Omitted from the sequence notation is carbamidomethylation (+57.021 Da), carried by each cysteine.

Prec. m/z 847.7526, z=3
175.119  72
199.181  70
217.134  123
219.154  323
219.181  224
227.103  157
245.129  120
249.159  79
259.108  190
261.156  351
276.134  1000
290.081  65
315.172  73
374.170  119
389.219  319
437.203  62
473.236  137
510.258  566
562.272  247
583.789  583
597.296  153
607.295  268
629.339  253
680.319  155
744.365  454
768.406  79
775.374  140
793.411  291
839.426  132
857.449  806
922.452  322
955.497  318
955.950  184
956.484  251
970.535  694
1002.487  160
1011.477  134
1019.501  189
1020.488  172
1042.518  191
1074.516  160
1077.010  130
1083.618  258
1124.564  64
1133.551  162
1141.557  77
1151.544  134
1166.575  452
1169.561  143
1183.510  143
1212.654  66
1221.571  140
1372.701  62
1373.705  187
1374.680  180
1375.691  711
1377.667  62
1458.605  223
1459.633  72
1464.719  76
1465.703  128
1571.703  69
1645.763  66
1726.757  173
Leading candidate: FQIIEHQDGTCELIIDRPDNK
Est. probability: 99%
Mods: only the fixed ones; Elemental formula: C109H173N31O37S; Calculated monoisotopic mass: 2540.2329 Da; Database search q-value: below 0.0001; Source protein: Stretchin-Mlck, isoform R (Strn-Mlck, A1ZA73); Order taken from the database: F1-Q2, G9-T10, P18-D19, N20-K21
Annotation: 276.134 = b(2), 857.449 = y(7), 970.535 = y(8), 744.365 = y(6), 261.156 = y(2), 389.219 = b(3), 1083.618 = y(9), 629.339 = y(5), 259.108 = b(2)-NH3, 955.950 = y(16)++, 1020.488 = y(17)++, 1133.551 = y(19)++, 1074.516 = b(18)-H2O++, 1169.561 = b(10), 473.236 = y(4), 1011.477 = b(8), 1151.544 = b(10)-H2O, 839.426 = y(7)-H2O, 1077.010 = y(18)++, 768.406 = b(6), 315.172 = y(5)++, 1571.703 = b(13), 1212.654 = y(10), 1645.763 = y(14), 290.081 = CE internal, 1124.564 = y(19)-H2O++, 1372.701 = y(11)

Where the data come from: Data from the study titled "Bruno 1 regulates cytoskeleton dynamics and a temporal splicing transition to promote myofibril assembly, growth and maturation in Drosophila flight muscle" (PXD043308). Organism: Drosophila melanogaster. Sample details: material: flight muscle. The digest was prepared with trypsin. The fragmentation method was HCD, and the measurements were made on Q Exactive HF.